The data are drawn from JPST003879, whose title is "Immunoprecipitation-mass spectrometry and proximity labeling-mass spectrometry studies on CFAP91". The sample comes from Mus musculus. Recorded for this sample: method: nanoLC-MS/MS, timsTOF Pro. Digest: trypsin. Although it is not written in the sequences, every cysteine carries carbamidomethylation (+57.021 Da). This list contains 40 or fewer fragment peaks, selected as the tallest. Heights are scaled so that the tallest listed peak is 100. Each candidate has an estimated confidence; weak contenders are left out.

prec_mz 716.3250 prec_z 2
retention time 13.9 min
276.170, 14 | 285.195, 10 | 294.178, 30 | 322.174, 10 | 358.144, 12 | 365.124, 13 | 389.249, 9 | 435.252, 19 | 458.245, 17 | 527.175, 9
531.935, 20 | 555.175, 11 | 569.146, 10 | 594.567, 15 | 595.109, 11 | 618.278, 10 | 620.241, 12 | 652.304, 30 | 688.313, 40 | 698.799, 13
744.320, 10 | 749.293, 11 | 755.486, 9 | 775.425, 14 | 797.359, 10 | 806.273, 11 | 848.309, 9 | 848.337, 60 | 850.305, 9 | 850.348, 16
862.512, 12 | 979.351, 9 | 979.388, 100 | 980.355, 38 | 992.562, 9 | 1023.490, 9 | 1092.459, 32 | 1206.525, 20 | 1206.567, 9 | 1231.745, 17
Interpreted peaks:
294.178 y2+ +FK
688.313 y5+ +ACY
848.337 y6+ +C
979.388 y7+ +M
1092.459 y8+ +L
276.170 y2-H2O+
322.174 b3-H2O+
435.252 b4-H2O+
797.359 b7-H2O+
Best candidate: EPLLMCACYFK
Conf.: 99%
Molecular formula: C64H98N14O17S3
Precursor error: -2.9 ppm
Cleavages seen: 5 of 10
Source protein: Intraflagellar transport protein 122 homolog (Ift122, Q6NWV3)
Residues whose order the peaks leave open: E1-L3, A7-Y9, F10-K11